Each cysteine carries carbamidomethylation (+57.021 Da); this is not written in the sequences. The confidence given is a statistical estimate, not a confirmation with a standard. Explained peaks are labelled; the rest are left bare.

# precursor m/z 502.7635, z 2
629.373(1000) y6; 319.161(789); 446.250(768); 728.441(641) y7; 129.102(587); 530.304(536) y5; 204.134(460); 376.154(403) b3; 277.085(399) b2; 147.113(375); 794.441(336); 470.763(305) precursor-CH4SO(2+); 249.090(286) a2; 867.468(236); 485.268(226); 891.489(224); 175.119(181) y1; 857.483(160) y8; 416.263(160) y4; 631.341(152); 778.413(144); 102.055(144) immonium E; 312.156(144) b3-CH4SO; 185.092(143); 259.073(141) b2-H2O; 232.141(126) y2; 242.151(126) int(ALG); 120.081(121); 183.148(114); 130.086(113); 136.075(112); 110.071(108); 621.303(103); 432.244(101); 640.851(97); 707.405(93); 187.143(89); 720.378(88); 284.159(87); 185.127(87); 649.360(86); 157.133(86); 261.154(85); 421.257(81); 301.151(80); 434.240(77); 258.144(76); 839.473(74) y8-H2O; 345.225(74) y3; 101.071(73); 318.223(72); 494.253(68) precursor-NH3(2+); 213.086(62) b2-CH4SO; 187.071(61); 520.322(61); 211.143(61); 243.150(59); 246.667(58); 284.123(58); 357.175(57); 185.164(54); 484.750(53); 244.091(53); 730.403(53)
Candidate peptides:
1. M[Oxidation]EVVNALGR	probable, 95%
PTMs: oxidation on M1; Calculated mass: 1003.5121 Da; Share of listed intensity explained: 41%; Order not shown by the fragments: none

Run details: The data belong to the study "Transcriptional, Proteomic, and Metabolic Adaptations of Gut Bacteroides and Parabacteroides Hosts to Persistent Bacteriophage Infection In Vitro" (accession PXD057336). Pellets and lyophilized supernatants were lysed in SDS/TEAB, reduced with DTT, alkylated with IAA and trypsin-digested on S-Trap columns. 1D nanoLC-MS/MS ran on a 75 cm C18 column with a 140 min gradient on an Orbitrap Exploris 480, top-15 DDA. Digestion protease: trypsin. Mass spectrometer: Orbitrap Exploris 480. Fragmentation method: HCD.